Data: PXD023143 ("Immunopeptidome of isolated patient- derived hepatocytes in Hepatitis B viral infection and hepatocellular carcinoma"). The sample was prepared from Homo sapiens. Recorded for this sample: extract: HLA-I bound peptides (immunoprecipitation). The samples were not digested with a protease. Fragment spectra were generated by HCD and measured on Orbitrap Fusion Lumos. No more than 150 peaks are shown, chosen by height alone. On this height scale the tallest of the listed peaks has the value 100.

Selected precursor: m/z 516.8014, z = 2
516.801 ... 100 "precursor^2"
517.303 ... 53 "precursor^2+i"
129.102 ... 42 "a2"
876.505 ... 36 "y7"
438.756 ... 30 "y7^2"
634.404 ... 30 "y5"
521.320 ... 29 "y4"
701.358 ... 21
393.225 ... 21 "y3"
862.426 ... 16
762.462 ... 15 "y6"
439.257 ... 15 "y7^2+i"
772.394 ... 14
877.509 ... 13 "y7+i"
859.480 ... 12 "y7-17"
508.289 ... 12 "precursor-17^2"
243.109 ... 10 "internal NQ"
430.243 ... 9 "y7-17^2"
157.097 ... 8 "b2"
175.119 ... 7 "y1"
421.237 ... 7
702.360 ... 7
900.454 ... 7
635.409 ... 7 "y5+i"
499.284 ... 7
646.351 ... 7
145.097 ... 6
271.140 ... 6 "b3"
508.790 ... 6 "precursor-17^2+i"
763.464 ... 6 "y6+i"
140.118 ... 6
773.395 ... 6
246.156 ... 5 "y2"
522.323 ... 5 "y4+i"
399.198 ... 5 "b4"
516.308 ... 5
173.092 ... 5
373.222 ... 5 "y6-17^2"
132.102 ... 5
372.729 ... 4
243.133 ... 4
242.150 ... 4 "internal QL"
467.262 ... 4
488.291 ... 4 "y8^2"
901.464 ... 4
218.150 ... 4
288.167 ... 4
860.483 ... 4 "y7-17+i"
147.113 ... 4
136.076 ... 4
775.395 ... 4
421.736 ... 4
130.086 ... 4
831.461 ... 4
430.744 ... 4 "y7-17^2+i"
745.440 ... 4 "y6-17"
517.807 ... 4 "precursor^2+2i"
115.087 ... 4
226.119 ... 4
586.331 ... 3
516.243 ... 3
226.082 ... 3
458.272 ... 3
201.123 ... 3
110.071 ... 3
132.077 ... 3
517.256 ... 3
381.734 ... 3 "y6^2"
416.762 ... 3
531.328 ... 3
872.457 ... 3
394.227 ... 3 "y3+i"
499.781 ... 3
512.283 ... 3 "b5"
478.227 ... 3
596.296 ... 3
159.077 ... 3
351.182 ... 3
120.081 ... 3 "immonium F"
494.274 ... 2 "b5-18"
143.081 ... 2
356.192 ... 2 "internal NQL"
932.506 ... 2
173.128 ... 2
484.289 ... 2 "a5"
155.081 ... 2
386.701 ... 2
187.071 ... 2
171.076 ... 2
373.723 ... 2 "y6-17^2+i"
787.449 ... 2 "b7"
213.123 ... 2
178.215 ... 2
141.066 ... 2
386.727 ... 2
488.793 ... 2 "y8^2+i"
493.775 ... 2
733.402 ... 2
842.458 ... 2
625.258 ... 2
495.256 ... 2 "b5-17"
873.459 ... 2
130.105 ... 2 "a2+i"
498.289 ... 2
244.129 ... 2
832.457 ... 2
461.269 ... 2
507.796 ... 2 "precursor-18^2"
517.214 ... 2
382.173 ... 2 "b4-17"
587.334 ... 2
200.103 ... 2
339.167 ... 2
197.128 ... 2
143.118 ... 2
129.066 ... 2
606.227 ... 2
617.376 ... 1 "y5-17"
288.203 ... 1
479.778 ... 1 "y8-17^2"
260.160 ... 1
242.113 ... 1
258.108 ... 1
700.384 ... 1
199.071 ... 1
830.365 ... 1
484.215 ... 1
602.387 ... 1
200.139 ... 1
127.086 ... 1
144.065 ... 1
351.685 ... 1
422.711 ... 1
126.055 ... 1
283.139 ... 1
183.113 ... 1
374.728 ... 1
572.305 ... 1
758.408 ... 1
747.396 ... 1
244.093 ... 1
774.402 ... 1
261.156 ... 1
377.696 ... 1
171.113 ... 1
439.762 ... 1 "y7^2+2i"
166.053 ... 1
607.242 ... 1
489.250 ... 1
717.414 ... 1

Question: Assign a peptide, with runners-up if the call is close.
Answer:
* GVNQLKFAR | 0.99
Looks chimeric with: TASEDGSVRL (2+), giving y1 132.102, b2 173.092, y2 288.203, y5 531.328, y6 646.351, y7 775.395, y8 862.426